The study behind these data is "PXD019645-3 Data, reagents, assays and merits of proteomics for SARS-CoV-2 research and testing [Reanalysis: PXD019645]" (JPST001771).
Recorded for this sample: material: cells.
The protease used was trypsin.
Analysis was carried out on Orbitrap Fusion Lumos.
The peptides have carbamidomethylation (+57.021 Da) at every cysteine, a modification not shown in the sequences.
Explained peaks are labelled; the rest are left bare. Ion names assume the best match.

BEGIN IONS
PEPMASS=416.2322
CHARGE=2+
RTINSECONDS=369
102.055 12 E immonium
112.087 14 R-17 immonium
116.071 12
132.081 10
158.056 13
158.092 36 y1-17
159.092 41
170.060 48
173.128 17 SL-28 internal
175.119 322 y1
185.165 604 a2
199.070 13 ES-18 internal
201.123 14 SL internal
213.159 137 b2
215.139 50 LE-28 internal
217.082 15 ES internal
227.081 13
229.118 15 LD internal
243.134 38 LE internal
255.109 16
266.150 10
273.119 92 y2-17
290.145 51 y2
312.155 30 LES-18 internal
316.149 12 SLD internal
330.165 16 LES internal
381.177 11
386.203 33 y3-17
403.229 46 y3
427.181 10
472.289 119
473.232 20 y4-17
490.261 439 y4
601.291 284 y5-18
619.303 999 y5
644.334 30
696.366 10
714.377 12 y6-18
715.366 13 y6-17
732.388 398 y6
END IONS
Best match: VLESLDR
Conf.: 0.99
Modified residues: none; Calculated mass: 830.4498 Da; Mass error: +0.1 ppm; Intensity explained: 92%; Residues whose order the peaks leave open: none